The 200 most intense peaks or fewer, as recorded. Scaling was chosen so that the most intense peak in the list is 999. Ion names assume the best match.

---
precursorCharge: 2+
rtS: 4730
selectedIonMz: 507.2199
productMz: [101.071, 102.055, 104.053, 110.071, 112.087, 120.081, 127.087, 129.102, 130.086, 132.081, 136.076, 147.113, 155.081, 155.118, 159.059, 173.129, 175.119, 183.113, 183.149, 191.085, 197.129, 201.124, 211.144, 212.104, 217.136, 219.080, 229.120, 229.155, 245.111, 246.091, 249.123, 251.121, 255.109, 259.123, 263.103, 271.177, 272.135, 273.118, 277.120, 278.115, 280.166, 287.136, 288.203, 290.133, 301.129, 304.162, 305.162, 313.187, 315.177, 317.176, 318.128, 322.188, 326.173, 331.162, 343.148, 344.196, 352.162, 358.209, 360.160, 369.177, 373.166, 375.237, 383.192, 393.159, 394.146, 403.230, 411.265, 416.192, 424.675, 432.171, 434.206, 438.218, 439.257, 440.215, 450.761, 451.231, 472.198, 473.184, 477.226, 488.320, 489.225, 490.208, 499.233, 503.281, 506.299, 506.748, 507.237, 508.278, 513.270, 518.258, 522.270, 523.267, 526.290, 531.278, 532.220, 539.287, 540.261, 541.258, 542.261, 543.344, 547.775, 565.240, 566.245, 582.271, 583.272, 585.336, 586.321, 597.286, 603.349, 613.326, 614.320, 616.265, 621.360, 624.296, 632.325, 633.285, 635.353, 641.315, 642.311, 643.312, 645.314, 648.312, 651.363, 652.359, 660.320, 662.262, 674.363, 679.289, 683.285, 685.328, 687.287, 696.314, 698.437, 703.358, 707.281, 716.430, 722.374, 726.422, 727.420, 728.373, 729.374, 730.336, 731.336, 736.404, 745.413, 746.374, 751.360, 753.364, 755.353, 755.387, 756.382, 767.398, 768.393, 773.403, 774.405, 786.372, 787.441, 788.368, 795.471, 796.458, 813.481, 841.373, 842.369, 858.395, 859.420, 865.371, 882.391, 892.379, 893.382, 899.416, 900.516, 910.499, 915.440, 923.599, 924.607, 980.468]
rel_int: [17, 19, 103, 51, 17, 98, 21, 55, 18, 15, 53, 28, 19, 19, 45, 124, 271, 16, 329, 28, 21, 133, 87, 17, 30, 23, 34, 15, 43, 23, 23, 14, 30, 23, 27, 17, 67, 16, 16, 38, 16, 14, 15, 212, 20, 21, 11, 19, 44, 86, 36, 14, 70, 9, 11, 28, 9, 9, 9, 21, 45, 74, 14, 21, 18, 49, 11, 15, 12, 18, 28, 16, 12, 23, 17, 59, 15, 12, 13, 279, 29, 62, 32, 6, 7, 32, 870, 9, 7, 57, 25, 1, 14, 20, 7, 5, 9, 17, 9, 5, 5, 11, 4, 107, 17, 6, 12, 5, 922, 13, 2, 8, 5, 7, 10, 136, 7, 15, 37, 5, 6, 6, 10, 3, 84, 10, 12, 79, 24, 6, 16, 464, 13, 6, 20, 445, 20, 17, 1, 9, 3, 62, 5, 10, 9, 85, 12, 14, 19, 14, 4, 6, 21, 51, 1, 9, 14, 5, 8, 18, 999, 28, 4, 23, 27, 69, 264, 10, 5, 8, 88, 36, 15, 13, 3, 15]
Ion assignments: y1 +R at 175.119; y2 +E at 304.162; y3 +F at 451.231; y4 +M at 582.271; y5 +N at 696.314; y6 +W at 882.391; b2 +MW at 318.128; b3 +N at 432.171; y2-NH3 at 287.136; y3-NH3 at 434.206; y4-NH3 at 565.240; y5-NH3 at 679.289; y6-NH3 at 865.371; a2 at 290.133; internal-NMF at 393.159; imm. E at 102.055; imm. M at 104.053; imm. R-NH3 at 112.087; imm. F at 120.081; y4-NH3 isotope at 566.245; y4 isotope at 583.272
Leading candidate: MWNMFER (99%)
PTMs: none
Error: -0.6 ppm
Bond coverage: 6 of 6
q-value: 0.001
Protein match: Cytosol aminopeptidase (g.22071, A0A1B6F9Z0)
Neutral mass: 1012.425 Da
Peptide ends: one end was not made by the enzyme

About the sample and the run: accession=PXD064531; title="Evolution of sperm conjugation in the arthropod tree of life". Conditions of this sample: organism: Cuerna striata; material: spermatostyles (pooled from several males); extract: SDS-PAGE gel slice, in-gel tryptic digest; fraction: gel slice 3. Protease used: trypsin. Acquisition was done on Orbitrap Fusion Lumos.